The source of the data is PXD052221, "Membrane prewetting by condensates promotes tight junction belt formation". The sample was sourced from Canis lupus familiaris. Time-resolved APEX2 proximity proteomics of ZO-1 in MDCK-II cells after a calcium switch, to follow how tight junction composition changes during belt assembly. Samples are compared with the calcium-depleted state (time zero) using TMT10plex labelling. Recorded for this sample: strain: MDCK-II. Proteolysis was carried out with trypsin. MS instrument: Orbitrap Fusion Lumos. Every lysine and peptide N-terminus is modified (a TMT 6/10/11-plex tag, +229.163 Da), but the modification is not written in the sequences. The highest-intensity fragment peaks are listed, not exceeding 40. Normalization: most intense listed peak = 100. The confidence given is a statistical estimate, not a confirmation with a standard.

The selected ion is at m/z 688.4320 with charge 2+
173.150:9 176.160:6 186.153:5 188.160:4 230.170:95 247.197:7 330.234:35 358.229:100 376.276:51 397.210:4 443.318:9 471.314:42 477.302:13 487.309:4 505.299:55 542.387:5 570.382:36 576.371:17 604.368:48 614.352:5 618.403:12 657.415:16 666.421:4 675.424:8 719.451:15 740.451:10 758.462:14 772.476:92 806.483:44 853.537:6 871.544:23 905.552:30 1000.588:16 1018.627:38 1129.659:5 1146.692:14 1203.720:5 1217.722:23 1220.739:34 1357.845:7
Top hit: QLVSTLEK
Posterior probability: 99%
Modifications: only the fixed ones
Chemical formula: C56[13C]8H112N12[15N]2O18
Calculated mass: 1374.8488 Da
Mass error: +0.5 ppm
Intensity explained: 62%
Backbone bonds with an ion: 7 of 7
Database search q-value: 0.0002
From protein: Myosin heavy chain 14 (MYH14, A0A8C0SH75)
Species: Canis lupus
Order not shown by the fragments: none
Peak identities:
- 230.17: whole tag
- 330.23: a1
- 358.23: b1
- 376.28: y1
- 443.32: a2
- 471.31: b2
- 487.31: y2-H2O
- 542.39: a3
- 570.38: b3
- 618.40: y3
- 657.42: b4
- 719.45: y4
- 740.45: b5-H2O
- 758.46: b5
- 806.48: y5
- 853.54: b6-H2O
- 871.54: b6
- 905.55: y6
- 1000.59: b7
- 1018.63: y7